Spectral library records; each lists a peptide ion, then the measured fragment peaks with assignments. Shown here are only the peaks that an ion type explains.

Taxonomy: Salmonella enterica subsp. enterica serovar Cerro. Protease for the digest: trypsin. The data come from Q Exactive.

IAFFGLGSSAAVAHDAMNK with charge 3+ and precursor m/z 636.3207
143.118	224	int GL-CO
147.113	217	y1
157.134	805	a2
171.113	227	int GL
185.128	999	b2
244.130	384	y2-NH3
261.156	255	y2
267.149	821	int FF-CO
295.143	319	int FF
332.196	407	b3
352.165	498	int FFG
463.234	207	y4
578.255	284	y5
629.794	362	y13²⁺
714.850	374	y15²⁺
715.328	569	y6
786.354	922	y7
788.373	276	y16²⁺
885.425	447	y8
956.464	417	y9
1027.495	237	y10
1114.526	324	y11
1258.584	369	y13
Chance of being right: 99%

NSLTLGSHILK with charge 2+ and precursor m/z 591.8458
84.081	110	imm K-NH3
86.097	999	imm L/I
87.056	137	a1
110.071	212	imm H
129.102	183	y1-H2O
130.087	61	y1-NH3
147.113	184	y1
173.128	155	int SL-CO
174.087	318	a2
184.071	84	b2-H2O
187.144	101	int LT-CO
201.123	61	int SL
202.082	539	b2
215.139	136	int LT
260.197	114	y2
282.120	141	int GSH
297.156	137	b3-H2O
315.166	257	b3
395.202	197	int LGSH
398.203	183	b4-H2O
416.214	51	b4
654.392	424	y6
767.475	262	y7
868.525	449	y8
981.599	57	y9
Chance of being right: 99%